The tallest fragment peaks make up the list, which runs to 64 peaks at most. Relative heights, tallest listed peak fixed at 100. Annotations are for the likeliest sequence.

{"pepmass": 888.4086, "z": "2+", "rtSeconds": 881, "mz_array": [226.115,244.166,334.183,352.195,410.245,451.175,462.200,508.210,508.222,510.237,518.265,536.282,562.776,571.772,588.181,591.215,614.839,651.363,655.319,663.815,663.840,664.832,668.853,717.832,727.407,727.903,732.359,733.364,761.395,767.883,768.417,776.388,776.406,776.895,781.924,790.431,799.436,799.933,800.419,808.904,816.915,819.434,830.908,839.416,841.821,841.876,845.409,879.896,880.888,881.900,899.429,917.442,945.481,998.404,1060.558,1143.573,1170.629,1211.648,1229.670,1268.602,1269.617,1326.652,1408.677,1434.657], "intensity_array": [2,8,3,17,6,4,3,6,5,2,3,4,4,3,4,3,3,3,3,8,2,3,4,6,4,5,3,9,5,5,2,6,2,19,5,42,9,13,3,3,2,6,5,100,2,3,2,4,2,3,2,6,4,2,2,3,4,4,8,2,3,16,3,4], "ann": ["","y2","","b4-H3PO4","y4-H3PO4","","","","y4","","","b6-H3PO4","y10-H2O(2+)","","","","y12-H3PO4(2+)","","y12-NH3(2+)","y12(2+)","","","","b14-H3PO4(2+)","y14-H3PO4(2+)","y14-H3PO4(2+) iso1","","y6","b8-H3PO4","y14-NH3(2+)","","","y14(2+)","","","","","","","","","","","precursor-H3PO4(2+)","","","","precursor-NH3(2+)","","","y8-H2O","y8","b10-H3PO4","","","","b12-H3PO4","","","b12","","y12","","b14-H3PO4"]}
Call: GS(+79.97)PKPSPQPSPKPS(+79.97)PK
ID confidence: good, 90%
Calculated monoisotopic mass: 1774.8056 Da
Mass error: -1.7 ppm
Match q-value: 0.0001
Protein's organism: Homo sapiens
Neutral mass: 1774.803 Da

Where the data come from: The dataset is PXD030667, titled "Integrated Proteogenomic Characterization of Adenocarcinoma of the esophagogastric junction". The sample was taken from Homo sapiens. Peptides were produced with trypsin as the protease. These spectra were measured on autoflex.